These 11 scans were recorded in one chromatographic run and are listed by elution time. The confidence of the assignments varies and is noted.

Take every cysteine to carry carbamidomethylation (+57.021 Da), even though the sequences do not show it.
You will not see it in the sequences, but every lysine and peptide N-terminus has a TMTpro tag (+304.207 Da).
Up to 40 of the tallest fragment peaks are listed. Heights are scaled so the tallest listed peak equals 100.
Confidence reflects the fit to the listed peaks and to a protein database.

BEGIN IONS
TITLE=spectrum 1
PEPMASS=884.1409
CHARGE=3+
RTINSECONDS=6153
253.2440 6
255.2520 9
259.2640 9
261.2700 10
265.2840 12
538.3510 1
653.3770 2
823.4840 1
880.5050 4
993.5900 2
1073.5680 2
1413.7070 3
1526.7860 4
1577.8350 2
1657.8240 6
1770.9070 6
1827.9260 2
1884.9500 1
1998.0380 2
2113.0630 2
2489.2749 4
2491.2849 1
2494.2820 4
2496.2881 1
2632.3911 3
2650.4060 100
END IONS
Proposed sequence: NRDPTGQPGGELMLGGIDSK
Confidence in the match: probable
Other contenders: -
Chemical formula: C100[13C]14H190N28[15N]4O37S; Calculated mass: 2649.4041 Da; Bonds covered: 9 of 19; Peptide ends: one end was not made by the enzyme
What each peak is:
ion	m/z
parent	2650.4060
b13	1657.8240
b14	1770.9070
y6	880.5050
b12	1526.7860
b11	1413.7070
b17	1998.0380
b18	2113.0630
b15	1827.9260
b7	1073.5680
y3	653.3770
y7	993.5900
y2	538.3510
b16	1884.9500
y5	823.4840

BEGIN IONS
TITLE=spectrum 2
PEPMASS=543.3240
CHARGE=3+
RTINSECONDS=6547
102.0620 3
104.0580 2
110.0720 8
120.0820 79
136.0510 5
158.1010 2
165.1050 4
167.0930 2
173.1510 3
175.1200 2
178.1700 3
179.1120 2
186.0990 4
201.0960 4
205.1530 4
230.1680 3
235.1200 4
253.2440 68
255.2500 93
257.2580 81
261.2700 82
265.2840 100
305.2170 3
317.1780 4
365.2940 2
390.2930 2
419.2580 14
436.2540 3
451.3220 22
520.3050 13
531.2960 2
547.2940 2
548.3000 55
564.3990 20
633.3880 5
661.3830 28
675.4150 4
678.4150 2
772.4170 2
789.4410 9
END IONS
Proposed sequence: NELQFQIK
Confidence in the match: confident
Other contenders: -
Chemical formula: C62[13C]14H124N14[15N]4O20; Calculated mass: 1626.9590 Da; Bonds covered: 6 of 7; Peptide ends: one end was not made by the enzyme
What each peak is:
ion	m/z
Imm-F	120.0820
b2	548.3000
b3	661.3830
y1	451.3220
y2	564.3990
b1	419.2580
a2	520.3050
b4	789.4410
a3	633.3880
cleaved tag	305.2170
b4-NH3	772.4170

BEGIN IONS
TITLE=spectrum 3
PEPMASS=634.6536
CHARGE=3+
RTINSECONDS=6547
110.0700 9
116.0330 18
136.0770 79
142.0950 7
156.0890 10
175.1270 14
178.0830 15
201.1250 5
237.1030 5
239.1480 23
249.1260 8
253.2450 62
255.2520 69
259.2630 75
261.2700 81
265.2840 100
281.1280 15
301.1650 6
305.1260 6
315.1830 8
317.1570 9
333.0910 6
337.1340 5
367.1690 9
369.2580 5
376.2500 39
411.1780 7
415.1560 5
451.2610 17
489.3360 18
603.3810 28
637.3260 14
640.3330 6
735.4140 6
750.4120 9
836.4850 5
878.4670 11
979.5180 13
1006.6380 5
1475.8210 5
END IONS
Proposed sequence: ALNCCTQLADLYR
Confidence in the match: confident
Other contenders: -
Chemical formula: C74[13C]7H133N21[15N]2O25S2; Calculated mass: 1900.9460 Da; Bonds covered: 8 of 12; Peptide ends: one end was not made by the enzyme
What each peak is:
ion	m/z
Imm-Y	136.0770
b1	376.2500
b3	603.3810
b2	489.3360
y3	451.2610
y5	637.3260
y8	979.5180
y7	878.4670
y6	750.4120

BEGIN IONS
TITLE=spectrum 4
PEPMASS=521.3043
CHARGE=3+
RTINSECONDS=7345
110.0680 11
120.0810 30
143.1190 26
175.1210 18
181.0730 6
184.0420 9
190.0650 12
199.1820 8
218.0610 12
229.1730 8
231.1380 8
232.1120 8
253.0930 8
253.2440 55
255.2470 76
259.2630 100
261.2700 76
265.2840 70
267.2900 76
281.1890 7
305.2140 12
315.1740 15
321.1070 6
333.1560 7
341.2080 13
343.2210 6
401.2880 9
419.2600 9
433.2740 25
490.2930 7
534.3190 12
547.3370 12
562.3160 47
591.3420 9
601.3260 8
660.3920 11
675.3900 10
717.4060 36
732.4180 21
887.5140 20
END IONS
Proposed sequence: QELGLGCVLIR
Confidence in the match: confident
Other contenders: -
Chemical formula: C62[13C]7H121N17[15N]2O19S; Calculated mass: 1560.8982 Da; Bonds covered: 8 of 10; Peptide ends: one end was not made by the enzyme
What each peak is:
ion	m/z
b2	562.3160
y6	717.4060
b1	433.2740
b4	732.4180
y8	887.5140
y1	175.1210
a2	534.3190
cleaved tag	305.2140
y5	660.3920
b3	675.3900
y3	401.2880

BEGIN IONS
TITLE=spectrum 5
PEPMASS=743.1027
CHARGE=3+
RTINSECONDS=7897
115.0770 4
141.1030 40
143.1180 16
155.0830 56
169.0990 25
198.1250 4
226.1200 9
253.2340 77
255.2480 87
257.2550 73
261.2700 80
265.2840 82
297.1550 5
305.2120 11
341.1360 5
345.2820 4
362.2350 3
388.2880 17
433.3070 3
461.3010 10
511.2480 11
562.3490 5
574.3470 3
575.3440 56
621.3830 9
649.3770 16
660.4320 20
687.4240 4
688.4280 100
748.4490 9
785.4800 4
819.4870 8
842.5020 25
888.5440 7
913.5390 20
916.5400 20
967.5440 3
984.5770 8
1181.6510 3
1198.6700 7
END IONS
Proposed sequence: GVNLPGAAVDLPAVSE[-18.0106]K
Confidence in the match: possible
Other contenders: GVNLPGAAVDLPAVS[-18.0106]EK, unlikely
What each peak is (first sequence):
ion	m/z
b4	688.4280
b3	575.3440
b6	842.5020
b7	913.5390
a4	660.4320
y6	916.5400
y3	649.3770
int. PGAAVD	511.2480
cleaved tag	305.2120
b2	461.3010
y4	748.4490
y5	819.4870
b8	984.5770
b10	1198.6700
y2	562.3490
int. PGAA	297.1550
b5	785.4800
b8-NH3	967.5440
b10-NH3	1181.6510
b1	362.2350
a2	433.3070

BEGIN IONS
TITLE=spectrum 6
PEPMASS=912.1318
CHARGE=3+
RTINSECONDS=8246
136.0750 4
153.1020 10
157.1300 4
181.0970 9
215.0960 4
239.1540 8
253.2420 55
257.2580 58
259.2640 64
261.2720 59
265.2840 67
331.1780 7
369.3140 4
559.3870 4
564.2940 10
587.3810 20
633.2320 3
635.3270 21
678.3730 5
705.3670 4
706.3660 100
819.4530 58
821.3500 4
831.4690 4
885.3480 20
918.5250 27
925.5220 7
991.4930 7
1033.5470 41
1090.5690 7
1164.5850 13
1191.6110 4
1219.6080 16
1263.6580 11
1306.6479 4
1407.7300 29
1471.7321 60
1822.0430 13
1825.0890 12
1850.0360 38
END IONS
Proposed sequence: SGDAAIVDMVPGKPM[+15.9949]CVESF
Confidence in the match: likely
Other contenders: SGDAAIVDMVPGKP[+15.9949]MCVESF, unlikely
What each peak is (first sequence):
ion	m/z
b5	706.3660
y10	1471.7321
b6	819.4530
b8	1033.5470
b13	1850.0360
y10-CH4SO	1407.7300
b7	918.5250
b4	635.3270
int. PGK	587.3810
y7	885.3480
a13	1822.0430
b9	1164.5850
b10	1263.6580
b3	564.2940
b13 2+	925.5220
a5	678.3730
y7-CH4SO	821.3500
int. PGKPM[+15.9949]	831.4690

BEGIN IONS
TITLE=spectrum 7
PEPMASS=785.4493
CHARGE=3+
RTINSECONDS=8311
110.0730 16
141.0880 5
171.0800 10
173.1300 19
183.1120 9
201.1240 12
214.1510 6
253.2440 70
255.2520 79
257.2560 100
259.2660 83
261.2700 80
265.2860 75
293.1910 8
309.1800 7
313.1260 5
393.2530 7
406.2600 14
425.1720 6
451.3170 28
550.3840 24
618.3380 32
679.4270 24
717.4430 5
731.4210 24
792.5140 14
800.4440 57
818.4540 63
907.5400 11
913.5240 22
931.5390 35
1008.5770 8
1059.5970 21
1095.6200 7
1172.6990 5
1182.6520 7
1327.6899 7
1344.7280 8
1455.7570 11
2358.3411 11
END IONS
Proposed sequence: TPDLSIQLSSTDLEVK
Confidence in the match: likely
Other contenders: -
What each peak is:
ion	m/z
b5	818.4540
b5-H2O	800.4440
b6	931.5390
b3	618.3380
y1	451.3170
b4	731.4210
y2	550.3840
y3	679.4270
b6-H2O	913.5240
b7	1059.5970
b1	406.2600
y4	792.5140
y5	907.5400
y6	1008.5770
y8	1182.6520
y7	1095.6200

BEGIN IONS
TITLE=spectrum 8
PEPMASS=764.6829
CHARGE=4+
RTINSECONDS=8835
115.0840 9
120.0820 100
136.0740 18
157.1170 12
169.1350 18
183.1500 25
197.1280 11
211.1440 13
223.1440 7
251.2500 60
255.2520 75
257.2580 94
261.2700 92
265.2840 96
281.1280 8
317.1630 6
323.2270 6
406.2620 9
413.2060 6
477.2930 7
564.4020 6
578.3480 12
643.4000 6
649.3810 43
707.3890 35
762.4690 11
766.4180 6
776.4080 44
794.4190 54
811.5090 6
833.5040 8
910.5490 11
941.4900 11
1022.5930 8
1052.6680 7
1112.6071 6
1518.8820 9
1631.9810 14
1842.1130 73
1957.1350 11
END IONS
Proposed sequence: TATESFASDPILYRPVAVALDT[-18.0106]K
Confidence in the match: possible
Other contenders: TATESFASDPILYRPVAVALD[-18.0106]TK, unlikely
What each peak is (first sequence):
ion	m/z
Imm-F	120.0820
y14	1842.1130
b5	794.4190
b5-H2O	776.4080
y3	649.3810
b4	707.3890
int. PI-CO	183.1500
Imm-Y	136.0740
int. PV-CO	169.1350
y12	1631.9810
int. PI	211.1440
b3	578.3480
y15	1957.1350
int. PV	197.1280
b6	941.4900
y4	762.4690
b1	406.2620
y11	1518.8820
y16 2+	1022.5930
y5	833.5040
b2	477.2930
int. SDPI	413.2060

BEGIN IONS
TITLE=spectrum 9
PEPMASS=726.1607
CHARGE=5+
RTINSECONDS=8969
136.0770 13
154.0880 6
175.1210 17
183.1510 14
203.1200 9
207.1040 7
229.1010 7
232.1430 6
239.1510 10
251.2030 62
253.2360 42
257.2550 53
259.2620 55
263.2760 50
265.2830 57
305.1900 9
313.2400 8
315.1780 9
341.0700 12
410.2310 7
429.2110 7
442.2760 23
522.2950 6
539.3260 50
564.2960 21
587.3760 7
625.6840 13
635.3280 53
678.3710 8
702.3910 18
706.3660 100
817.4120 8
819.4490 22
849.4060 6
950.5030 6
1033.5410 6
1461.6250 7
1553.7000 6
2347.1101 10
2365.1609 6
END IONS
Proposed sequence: SGDAAIVDMLSGKPM[+15.9949]CVESFSDYPPLGR at M+3
Confidence in the match: possible
Other contenders: SGDAAIVDM[+15.9949]LSGKPMCVESFSDYPPLGR at M+3, unlikely
What each peak is (first sequence):
ion	m/z
b5	706.3660
b4	635.3280
y5	539.3260
y4	442.2760
b6	819.4490
b3	564.2960
y6	702.3910
y1	175.1210
Imm-Y	136.0770
y18	2347.1101
y7	817.4120
a5	678.3710
b8	1033.5410
y5-NH3	522.2950
y2	232.1430

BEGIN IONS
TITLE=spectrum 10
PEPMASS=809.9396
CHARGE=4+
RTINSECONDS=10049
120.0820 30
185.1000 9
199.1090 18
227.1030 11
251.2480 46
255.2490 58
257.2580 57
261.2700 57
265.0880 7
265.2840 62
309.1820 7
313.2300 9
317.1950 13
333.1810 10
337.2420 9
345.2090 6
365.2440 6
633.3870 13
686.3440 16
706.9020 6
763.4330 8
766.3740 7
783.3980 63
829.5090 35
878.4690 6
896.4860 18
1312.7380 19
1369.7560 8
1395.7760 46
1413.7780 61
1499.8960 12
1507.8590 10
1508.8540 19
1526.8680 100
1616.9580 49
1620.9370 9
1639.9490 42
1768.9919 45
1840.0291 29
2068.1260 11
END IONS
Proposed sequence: KDGSASGTTLLEALDCILPPTRPTD
Confidence in the match: probable
Other contenders: -
Chemical formula: C127[13C]14H236N32[15N]4O47S; Calculated mass: 3235.7255 Da; Bonds covered: 10 of 24; Peptide ends: one end was not made by the enzyme
What each peak is:
ion	m/z
b10	1526.8680
y7	783.3980
b9	1413.7780
b9-H2O	1395.7760
b12	1768.9919
b11	1639.9490
b13	1840.0291
b8	1312.7380
b10-H2O	1508.8540
y8	896.4860
int. PT	199.1090
y6	686.3440
b15	2068.1260
y7-NH3	766.3740
y8-H2O	878.4690

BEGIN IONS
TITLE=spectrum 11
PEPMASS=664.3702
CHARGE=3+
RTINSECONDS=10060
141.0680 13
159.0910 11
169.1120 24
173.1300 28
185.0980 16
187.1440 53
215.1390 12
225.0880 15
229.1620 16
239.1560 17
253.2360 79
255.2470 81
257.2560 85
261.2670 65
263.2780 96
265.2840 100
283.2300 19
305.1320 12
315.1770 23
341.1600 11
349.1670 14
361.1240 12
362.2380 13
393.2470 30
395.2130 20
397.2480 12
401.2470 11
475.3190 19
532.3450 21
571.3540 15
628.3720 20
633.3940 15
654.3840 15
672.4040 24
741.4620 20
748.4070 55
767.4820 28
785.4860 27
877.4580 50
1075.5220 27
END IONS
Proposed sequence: GLGTDEESILTLLT[-18.0106]SR
Confidence in the match: possible
Other contenders: GLGTDEESILTLLTS[-18.0106]R, unlikely
What each peak is (first sequence):
ion	m/z
b5	748.4070
b6	877.4580
y7 2+	393.2470
y7-H2O	767.4820
y7	785.4860
b8-H2O	1075.5220
y6	672.4040
b3	532.3450
b2	475.3190
y6-H2O	654.3840
y5	571.3540
b4	633.3940
b1	362.2380

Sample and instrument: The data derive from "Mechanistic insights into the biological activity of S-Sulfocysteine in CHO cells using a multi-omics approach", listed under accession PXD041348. Derived from Cricetulus griseus. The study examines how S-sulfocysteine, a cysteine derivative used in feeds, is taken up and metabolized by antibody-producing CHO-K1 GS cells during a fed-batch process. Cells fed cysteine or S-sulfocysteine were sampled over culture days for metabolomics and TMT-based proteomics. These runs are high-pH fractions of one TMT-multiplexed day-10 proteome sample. Conditions of this sample: run type: fraction series; strain: CHO-K1 GS; material: cells; extract: tryptic peptides, high pH reversed-phase fraction; fraction: fraction 3. Protease used: trypsin. For these measurements the instrument was timsTOF Pro.